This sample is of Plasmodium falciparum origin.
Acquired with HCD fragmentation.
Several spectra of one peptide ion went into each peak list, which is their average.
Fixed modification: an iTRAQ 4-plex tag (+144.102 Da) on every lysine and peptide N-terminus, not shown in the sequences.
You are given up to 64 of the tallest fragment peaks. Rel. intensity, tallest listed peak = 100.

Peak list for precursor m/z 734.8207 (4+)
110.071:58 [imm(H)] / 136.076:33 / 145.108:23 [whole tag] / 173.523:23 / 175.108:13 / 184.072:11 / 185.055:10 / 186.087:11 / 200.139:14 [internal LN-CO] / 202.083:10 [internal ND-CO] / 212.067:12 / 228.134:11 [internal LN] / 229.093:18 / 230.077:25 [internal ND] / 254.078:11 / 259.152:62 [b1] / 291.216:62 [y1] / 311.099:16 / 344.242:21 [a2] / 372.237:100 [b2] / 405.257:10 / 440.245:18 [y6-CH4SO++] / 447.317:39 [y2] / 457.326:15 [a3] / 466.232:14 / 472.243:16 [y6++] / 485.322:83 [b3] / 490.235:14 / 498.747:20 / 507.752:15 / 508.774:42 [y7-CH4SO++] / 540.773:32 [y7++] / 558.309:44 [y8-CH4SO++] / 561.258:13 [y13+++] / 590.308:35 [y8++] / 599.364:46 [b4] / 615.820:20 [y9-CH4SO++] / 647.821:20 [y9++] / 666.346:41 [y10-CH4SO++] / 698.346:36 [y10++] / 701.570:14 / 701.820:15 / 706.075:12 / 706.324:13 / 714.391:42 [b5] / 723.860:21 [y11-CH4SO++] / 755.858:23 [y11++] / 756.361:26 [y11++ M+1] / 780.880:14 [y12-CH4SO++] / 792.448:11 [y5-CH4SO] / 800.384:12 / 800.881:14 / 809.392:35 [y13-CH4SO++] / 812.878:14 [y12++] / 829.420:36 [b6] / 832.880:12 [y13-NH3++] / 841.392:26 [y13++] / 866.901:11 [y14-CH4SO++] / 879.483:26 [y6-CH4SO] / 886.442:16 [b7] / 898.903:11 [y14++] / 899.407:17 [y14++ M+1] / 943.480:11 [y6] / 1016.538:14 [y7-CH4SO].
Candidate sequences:
1. NILNDDGSS[Phospho]DGNDTDVHSM[Oxidation]FDRK, tentative
2. NILNDDGS[Phospho]SDGNDTDVHSM[Oxidation]FDRK, tentative
The peaks do not settle the modification site.